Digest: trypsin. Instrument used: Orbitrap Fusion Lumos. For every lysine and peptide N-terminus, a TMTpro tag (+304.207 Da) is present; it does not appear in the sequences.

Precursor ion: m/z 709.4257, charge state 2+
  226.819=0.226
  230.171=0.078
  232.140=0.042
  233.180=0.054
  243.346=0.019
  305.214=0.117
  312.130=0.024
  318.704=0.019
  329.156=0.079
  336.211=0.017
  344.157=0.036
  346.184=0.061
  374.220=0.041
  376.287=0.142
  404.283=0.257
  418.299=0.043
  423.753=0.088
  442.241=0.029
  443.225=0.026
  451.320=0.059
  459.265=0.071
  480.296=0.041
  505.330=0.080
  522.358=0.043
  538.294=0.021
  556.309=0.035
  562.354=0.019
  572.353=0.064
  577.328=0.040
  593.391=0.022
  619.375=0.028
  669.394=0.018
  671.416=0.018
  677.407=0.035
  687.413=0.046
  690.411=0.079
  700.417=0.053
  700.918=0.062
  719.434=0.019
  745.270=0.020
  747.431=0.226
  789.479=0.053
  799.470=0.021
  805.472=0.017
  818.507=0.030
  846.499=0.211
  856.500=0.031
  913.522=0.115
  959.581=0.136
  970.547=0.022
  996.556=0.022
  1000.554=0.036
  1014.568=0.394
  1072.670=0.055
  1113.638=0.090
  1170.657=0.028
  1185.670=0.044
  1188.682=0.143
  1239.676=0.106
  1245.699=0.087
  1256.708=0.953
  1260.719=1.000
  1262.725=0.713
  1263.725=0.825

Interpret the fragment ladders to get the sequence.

The 2+ precursor ion, m/z 709.4257, has neutral mass 1416.837 Da.

y ions read from the C-terminal end; the starting point is water plus a proton (19.018):
y2 232.140: +213.122 = a mass that would fit G + R, or N + V
y3 346.184: +114.044 = N
y4 459.265: +113.081 = L/I
y5 572.353: +113.088 = L/I
y6 671.416: +99.063 = V
y7 799.470: +128.054 = Q
y8 856.500: +57.030 = G
y9 913.522: +57.022 = G
y10 1014.568: +101.046 = T
Spacing between the final y ion and MH+: 403.28 = V with the terminal +304.21

Reading the b ions from the N-terminus, with a proton (1.007) as the start:
b1 404.283: +403.276 = V with the terminal +304.21
b2 505.330: +101.047 = T
b3 562.354: +57.024 = G
b4 619.375: +57.021 = G
b5 747.431: +128.056 = Q
b6 846.499: +99.068 = V
b7 959.581: +113.082 = L/I
b8 1072.670: +113.089 = L/I
(MH+ - H2O) less the final b ion: 327.16 = a gap that this step does not resolve

Partial sequence: VTGGQVLLN[213.122 Da]. L is written for L/I.

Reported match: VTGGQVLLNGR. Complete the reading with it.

213.122 Da is GR, whose residues add up to 213.123.
Total: 1416.837 Da calculated, 1416.837 Da from the precursor.

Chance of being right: 99%
Fragment matches:
232.140 y2
305.214 tag ion
329.156 y3-NH3
336.211 y6^2
344.157 internal TGGQ
346.184 y3
376.287 a1
404.283 b1
442.241 y4-NH3
459.265 y4
505.330 b2
562.354 b3
572.353 y5
619.375 b4
671.416 y6
700.417 parent-H2O^2
700.918 parent-NH3^2
719.434 a5
747.431 b5
799.470 y7
818.507 a6
846.499 b6
856.500 y8
913.522 y9
959.581 b7
996.556 y10-H2O
1014.568 y10
1072.670 b8